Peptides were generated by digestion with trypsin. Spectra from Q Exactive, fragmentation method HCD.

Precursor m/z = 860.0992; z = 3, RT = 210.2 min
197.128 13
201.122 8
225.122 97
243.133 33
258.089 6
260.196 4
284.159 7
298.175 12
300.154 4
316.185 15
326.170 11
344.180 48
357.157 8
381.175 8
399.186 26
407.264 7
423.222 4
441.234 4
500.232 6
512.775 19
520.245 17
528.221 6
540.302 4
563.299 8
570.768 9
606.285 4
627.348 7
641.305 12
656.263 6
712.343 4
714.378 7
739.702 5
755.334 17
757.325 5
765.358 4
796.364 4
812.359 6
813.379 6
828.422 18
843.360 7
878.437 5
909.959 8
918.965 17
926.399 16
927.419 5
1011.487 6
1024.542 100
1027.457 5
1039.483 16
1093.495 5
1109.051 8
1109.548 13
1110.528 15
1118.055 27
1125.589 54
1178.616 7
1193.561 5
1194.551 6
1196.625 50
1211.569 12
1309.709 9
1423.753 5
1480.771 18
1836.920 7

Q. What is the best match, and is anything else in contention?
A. [+42.0106]-TVTPVSDPC[+57.0215]VGNLATPVNSGYFIK
Match confidence: near certain
Other contenders: -

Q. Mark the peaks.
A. 1024.54 is y9, 225.12 is b2-H2O, 1125.59 is y10, 1196.63 is y11, 344.18 is b3, 243.13 is b2, 1118.06 is y21++, 399.19 is int. PVSD, 512.78 is y9++, 828.42 is y7, 1480.77 is y14, 918.97 is y17++, 316.19 is a3, 1109.55 is y21-NH3++, 197.13 is int. PV, 298.18 is int. VTP, 641.31 is int. PC[+57.0215]VGNL, 326.17 is b3-H2O, 1309.71 is y12, 563.30 is y10++, 909.96 is y17-H2O++, 201.12 is int. VT, 357.16 is int. PC[+57.0215]V, 1109.05 is y21-H2O++, 407.26 is y3, 1836.92 is y17, 627.35 is y5, 714.38 is y6, 284.16 is int. PVS, 1178.62 is y11-H2O, 1011.49 is y19-NH3++, 656.26 is int. PVSDPC[+57.0215], 258.09 is int. PC[+57.0215], 528.22 is int. PC[+57.0215]VGN, 1423.75 is y13, 540.30 is b5, 423.22 is b4-H2O, 260.20 is y2, 441.23 is b4

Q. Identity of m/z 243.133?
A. Ion: b2. m/z: 243.133. Corresponds to the first 2 residues (TV), charge 1+.